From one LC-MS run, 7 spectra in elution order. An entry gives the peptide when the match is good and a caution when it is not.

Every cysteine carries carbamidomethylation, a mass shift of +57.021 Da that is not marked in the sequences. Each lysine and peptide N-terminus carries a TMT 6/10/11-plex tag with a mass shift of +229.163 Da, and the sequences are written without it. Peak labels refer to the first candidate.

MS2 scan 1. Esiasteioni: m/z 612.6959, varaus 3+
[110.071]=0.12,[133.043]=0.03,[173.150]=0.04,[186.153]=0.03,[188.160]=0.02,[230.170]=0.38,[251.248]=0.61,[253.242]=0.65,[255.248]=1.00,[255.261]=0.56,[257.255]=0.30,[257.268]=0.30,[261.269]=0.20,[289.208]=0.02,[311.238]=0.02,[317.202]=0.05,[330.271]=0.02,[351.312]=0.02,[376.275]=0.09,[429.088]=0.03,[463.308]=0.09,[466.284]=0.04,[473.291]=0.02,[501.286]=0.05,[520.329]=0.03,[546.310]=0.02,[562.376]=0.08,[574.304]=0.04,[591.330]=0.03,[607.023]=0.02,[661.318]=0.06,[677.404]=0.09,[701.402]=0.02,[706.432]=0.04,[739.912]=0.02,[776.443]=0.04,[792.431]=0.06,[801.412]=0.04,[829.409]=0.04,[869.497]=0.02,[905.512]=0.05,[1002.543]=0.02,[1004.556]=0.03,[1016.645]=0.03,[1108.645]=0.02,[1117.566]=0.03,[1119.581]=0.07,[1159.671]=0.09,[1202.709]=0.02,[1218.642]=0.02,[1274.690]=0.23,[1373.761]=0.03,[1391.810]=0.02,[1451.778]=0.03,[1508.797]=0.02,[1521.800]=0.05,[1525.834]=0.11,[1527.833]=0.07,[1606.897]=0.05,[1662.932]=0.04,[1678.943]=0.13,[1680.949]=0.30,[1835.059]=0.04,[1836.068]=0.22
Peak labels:
- 376.275: y1 +K
- 463.308: y2 +S
- 562.376: y3 +V
- 677.404: y4 +D
- 792.431: y5 +D
- 905.512: y6 +L
- 1391.810: y8 +EK
- 317.202: b1 +S
- 574.304: b3 +QE
- 466.284: b4++ +K
- 1159.671: b6 +LD
- 1274.690: b7 +D
- 1373.761: b8 +V
- 289.208: a1
- 546.310: a3
- 607.023: precursor-NH3+++
- 1836.068: precursor
- 230.170: intact tag
Leading candidate: SQEKLDDVSK
Assignment confidence: probable

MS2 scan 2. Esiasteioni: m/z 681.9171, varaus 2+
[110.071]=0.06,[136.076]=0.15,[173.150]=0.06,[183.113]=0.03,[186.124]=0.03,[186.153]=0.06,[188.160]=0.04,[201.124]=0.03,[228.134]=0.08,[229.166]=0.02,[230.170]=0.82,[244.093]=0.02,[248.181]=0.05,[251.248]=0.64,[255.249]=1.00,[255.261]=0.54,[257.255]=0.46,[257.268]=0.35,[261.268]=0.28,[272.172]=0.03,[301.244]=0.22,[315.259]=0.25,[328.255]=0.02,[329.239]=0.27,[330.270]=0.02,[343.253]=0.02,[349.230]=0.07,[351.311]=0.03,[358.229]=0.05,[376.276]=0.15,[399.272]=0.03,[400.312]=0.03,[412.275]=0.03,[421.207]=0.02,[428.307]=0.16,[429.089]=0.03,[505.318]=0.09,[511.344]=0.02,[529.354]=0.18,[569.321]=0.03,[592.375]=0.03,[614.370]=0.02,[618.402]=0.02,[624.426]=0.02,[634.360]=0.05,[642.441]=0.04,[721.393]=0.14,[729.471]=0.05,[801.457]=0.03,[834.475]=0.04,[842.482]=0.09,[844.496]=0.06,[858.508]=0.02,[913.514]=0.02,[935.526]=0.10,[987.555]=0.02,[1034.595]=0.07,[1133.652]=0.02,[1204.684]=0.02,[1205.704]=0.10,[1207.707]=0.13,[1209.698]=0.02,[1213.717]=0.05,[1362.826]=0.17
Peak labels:
- 376.276: y1 +K
- 505.318: y2 +E
- 634.360: y3 +E
- 721.393: y4 +S
- 834.475: y5 +I
- 935.526: y6 +T
- 1034.595: y7 +V
- 329.239: b1 +V
- 428.307: b2 +V
- 529.354: b3 +T
- 642.441: b4 +I
- 729.471: b5 +S
- 858.508: b6 +E
- 987.555: b7 +E
- 511.344: b3-H2O
- 624.426: b4-H2O
- 301.244: a1
- 400.312: a2
- 1362.826: precursor
- 230.170: intact tag
Leading candidate: VVTISEEK
Assignment confidence: confident

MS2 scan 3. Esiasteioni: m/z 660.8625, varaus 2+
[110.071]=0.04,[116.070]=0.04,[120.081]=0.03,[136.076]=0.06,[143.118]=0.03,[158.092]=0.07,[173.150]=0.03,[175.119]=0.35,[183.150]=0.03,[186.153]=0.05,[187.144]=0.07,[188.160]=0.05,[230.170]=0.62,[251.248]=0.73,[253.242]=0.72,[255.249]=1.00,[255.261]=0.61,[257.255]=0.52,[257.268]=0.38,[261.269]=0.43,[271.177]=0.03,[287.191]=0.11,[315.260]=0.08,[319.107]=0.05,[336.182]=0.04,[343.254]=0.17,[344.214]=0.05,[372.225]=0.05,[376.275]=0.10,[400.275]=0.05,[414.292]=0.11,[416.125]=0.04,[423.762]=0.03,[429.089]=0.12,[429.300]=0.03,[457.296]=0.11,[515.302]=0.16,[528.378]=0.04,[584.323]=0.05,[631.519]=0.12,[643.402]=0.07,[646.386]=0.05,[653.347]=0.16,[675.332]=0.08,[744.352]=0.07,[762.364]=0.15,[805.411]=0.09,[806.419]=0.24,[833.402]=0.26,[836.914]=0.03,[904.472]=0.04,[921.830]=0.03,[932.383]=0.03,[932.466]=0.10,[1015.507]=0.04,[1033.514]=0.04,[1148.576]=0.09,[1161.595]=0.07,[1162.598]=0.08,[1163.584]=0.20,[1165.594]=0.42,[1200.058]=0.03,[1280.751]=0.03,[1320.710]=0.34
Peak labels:
- 175.119: y1 +R
- 646.386: y6
- 806.419: y7 +C
- 287.191: b1 +G
- 400.275: b2 +L
- 515.302: b3 +D
- 675.332: b4 +C
- 762.364: b5 +S
- 833.402: b6 +A
- 932.466: b7 +V
- 1033.514: b8 +T
- 158.092: y1-NH3
- 271.177: y2-NH3
- 372.225: y3-NH3
- 744.352: b5-H2O
- 1015.507: b8-H2O
- 805.411: a6
- 904.472: a7
- 1320.710: precursor
- 230.170: intact tag
Leading candidate: GLDCSAVTLR
Assignment confidence: confident

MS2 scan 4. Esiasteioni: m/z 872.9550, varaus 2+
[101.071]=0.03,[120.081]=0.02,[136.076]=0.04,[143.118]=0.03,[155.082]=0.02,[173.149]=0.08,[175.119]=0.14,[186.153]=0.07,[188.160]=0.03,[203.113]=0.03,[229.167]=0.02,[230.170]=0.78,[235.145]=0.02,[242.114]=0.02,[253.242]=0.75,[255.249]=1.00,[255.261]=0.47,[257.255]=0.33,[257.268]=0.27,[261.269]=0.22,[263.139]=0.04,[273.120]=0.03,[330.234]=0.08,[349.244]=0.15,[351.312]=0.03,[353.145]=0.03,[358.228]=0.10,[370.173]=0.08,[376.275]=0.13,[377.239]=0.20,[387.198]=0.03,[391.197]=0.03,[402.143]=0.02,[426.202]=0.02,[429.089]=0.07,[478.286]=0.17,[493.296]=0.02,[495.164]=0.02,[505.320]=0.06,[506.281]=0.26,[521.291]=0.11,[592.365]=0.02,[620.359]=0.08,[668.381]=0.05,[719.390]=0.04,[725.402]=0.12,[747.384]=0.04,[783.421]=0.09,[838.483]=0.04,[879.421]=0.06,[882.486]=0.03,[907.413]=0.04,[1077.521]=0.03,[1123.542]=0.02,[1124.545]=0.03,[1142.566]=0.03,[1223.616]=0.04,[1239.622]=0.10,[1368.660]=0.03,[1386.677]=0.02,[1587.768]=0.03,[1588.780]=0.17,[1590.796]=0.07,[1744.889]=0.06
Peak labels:
- 376.275: y1 +K
- 505.320: y2 +E
- 668.381: y3 +Y
- 725.402: y4 +G
- 838.483: y5 +L
- 1142.566: y8 +GSC
- 1239.622: y9 +P
- 1368.660: y10 +E
- 377.239: b1 +F
- 506.281: b2 +E
- 747.384: b5 +PGS
- 907.413: b6 +C
- 1077.521: b8 +LG
- 1124.545: y8-H2O
- 349.244: a1
- 478.286: a2
- 719.390: a5
- 879.421: a6
- 1744.889: precursor
- 242.114: int PGS
- 402.143: int PGSC
- 120.081: immonium F
- 136.076: immonium Y
- 230.170: intact tag
Leading candidate: FEPGSCLGYEK
Assignment confidence: confident

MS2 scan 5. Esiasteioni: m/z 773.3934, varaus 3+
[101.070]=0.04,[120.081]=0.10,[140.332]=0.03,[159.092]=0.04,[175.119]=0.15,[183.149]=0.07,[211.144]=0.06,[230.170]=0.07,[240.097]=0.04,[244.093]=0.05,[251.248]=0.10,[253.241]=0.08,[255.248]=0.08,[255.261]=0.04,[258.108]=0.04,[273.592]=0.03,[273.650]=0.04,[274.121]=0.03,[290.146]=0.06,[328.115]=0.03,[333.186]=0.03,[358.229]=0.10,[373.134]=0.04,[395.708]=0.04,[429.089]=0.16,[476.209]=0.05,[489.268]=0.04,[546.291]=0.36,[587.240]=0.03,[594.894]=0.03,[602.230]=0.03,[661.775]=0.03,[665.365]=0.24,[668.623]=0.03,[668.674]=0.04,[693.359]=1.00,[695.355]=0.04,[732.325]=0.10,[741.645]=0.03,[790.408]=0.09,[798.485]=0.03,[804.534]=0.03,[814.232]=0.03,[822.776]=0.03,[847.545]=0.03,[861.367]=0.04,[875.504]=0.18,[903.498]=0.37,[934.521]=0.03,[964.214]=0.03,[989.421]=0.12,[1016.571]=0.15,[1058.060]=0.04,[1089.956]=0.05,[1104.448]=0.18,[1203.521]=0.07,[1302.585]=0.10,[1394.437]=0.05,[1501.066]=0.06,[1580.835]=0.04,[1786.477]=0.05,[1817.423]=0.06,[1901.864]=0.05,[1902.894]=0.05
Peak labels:
- 175.119: y1 +R
- 290.146: y2 +D
- 476.209: y4 +GE
- 732.325: y6 +QQ
- 861.367: y7 +E
- 989.421: y8 +Q
- 1104.448: y9 +D
- 1203.521: y10 +V
- 1302.585: y11 +V
- 358.229: b1 +Q
- 489.268: b2 +M
- 546.291: b3 +G
- 693.359: b4 +F
- 790.408: b5 +P
- 903.498: b6 +I
- 1016.571: b7 +I
- 587.240: y5-NH3
- 665.365: a4
- 875.504: a6
- 183.149: int PI-CO
- 211.144: int PI
- 240.097: int QE-H2O
- 244.093: int DQ
- 258.108: int QE
- 373.134: int DQE
- 101.070: immonium Q
- 120.081: immonium F
- 230.170: intact tag
Leading candidate: QMGFPIIVVDQEQQGEDR
Assignment confidence: confident

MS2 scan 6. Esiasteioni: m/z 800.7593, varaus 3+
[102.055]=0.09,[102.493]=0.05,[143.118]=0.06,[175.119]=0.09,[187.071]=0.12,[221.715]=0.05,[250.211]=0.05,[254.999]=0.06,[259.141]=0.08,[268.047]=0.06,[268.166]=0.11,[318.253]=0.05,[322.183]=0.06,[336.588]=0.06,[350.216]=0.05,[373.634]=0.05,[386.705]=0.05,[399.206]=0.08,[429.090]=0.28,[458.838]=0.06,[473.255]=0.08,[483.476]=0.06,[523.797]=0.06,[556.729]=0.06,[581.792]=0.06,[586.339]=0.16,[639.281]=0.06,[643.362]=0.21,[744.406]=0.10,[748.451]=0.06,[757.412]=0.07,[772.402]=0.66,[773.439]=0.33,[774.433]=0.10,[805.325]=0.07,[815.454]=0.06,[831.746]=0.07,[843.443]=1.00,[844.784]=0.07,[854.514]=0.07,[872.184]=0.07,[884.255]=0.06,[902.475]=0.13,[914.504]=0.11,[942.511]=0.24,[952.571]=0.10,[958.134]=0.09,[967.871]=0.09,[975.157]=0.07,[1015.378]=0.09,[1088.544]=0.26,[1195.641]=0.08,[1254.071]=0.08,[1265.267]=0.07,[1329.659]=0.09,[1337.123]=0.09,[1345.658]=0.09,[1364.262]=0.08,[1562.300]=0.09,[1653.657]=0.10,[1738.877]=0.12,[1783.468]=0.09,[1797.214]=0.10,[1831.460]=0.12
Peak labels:
- 175.119: y1 +R
- 773.439: y7
- 902.475: y8 +E
- 1088.544: y10 +GE
- 473.255: b3 +EGG
- 586.339: b4 +L
- 643.362: b5 +G
- 772.402: b6 +E
- 843.443: b7 +A
- 942.511: b8 +V
- 259.141: y2-NH3
- 1195.641: b11-H2O
- 744.406: a6
- 187.071: int GE
- 268.166: int PGI
- 399.206: int PGIM
- 102.055: immonium E
Leading candidate: EGGLGEAVLSAVGEEPGIMVTR
Assignment confidence: confident

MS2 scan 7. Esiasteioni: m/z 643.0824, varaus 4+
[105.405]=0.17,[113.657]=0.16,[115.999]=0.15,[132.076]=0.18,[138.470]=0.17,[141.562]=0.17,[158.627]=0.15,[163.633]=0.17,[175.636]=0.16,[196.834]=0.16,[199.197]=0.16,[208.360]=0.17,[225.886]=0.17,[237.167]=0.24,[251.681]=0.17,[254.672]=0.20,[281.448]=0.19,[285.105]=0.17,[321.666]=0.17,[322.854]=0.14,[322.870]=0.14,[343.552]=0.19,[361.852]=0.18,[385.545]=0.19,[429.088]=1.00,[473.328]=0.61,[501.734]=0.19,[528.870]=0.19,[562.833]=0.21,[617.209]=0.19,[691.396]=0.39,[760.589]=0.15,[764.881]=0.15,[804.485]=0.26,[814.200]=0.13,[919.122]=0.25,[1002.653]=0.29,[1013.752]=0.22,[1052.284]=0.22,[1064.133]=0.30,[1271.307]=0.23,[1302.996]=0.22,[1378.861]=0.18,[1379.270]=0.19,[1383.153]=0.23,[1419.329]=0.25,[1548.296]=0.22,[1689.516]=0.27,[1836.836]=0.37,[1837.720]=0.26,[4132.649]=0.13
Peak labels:
- 473.328: y2 +PK
- 237.167: y2++
- 691.396: b4
- 804.485: b5 +L
Leading candidate: YNLALEEDCMFGDPIVPK
Assignment confidence: possible

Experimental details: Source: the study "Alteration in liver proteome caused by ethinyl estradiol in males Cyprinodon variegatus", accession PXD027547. Sample: Cyprinodon variegatus. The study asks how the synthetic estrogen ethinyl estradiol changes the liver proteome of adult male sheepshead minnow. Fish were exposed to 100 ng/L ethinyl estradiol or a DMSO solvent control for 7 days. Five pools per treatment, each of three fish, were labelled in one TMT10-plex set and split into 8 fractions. Sample conditions: run type: fraction series; material: liver; sex: male; TMT mix: 5 ethinyl estradiol 100 ng/L pools and 5 solvent control (DMSO) pools; time: 7 days exposure. Enzyme used for proteolysis: trypsin. Data were collected on LTQ Orbitrap Elite.